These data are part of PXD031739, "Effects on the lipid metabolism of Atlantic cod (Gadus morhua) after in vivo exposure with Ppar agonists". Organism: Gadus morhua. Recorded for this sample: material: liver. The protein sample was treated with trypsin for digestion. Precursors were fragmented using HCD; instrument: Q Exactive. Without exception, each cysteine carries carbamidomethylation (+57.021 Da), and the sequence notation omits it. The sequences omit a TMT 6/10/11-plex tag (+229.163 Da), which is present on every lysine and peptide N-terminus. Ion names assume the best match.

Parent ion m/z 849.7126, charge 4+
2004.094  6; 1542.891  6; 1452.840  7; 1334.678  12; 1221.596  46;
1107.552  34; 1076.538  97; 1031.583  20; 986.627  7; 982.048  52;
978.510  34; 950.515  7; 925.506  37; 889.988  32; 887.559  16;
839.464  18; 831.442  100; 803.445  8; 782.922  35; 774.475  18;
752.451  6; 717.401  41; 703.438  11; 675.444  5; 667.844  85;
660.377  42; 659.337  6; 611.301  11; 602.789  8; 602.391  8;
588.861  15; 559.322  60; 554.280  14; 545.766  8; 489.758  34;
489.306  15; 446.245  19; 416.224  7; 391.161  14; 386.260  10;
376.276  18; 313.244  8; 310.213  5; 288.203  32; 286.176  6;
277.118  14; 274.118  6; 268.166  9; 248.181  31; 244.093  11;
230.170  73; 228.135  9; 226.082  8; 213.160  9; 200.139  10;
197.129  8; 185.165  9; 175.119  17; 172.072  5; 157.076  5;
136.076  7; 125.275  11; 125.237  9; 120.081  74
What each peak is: 175.119 = y1; 288.203 = y2; 1076.538 = y10; 782.922 = y12^2; 839.464 = y13^2; 889.988 = y14^2; 925.506 = y15^2; 982.048 = y16^2; 1031.583 = y17^2; 446.245 = b2; 660.377 = b4; 717.401 = b5; 831.442 = b6; 978.510 = b7; 1107.552 = b8; 1221.596 = b9; 1334.678 = b10; 803.445 = a6; 950.515 = a7; 172.072 = int(GN); 185.165 = int(LV-28); 200.139 = int(NL-28); 213.160 = int(LV); 226.082 = int(EN-18); 228.135 = int(NL); 244.093 = int(EN); 268.166 = int(IAT-18); 277.118 = int(FE); 286.176 = int(IAT); 391.161 = int(NFE); 489.306 = int(MK); 602.391 = int(LMK); 703.438 = int(TLMK); 120.081 = immonium F; 230.170 = intact tag
Match: SELTGNFENLVIATLMKPSAFDAAELR, probability 99%
PTMs: only the fixed ones
Theoretical neutral mass: 3394.8212 Da
Precursor error: +0.0 ppm
Backbone bonds with an ion: 16 of 26
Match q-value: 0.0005
Protein: Annexin (anxa11b, A0A8C5CJR7)